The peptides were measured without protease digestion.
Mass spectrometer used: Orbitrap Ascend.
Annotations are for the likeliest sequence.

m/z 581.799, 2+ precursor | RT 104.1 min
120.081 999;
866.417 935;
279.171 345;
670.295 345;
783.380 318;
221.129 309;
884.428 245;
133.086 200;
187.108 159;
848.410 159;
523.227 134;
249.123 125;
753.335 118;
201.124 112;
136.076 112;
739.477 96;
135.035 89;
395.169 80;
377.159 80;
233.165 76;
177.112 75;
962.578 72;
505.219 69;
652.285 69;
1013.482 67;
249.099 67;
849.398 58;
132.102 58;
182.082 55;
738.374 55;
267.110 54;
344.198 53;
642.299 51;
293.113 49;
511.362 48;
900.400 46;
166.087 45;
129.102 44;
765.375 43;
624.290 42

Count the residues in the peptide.
It has 9 residues.

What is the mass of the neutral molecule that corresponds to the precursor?
In daltons, 1161.583, from (m/z − 1.00728) × 2.

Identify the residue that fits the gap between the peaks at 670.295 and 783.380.
Subtraction gives 113.085, which matches the residue mass of leucine or isoleucine (L/I) (113.084).

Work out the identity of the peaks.
132.102 -> y1 | 279.171 -> y2 | 267.110 -> b2 | 395.169 -> b3 | 523.227 -> b4 | 670.295 -> b5 | 783.380 -> b6 | 884.428 -> b7 | 249.099 -> b2-H2O | 377.159 -> b3-H2O | 505.219 -> b4-H2O | 652.285 -> b5-H2O | 765.375 -> b6-H2O | 866.417 -> b7-H2O | 1013.482 -> b8-H2O | 642.299 -> a5 | 221.129 -> internal TF-CO | 249.123 -> internal TF | 120.081 -> imm(F)

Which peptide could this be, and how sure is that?
EHQQFITFL
Confidence: 0.99
Not ruled out: none

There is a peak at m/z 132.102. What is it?
Peak at m/z 132.102, assigned y1: the last residue (L), charge 1+.

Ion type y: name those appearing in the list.
y1 and y2.

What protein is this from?
Glycerol-3-phosphate acyltransferase 1, mitochondrial (GPAM, Q9HCL2), residues 713 to 721.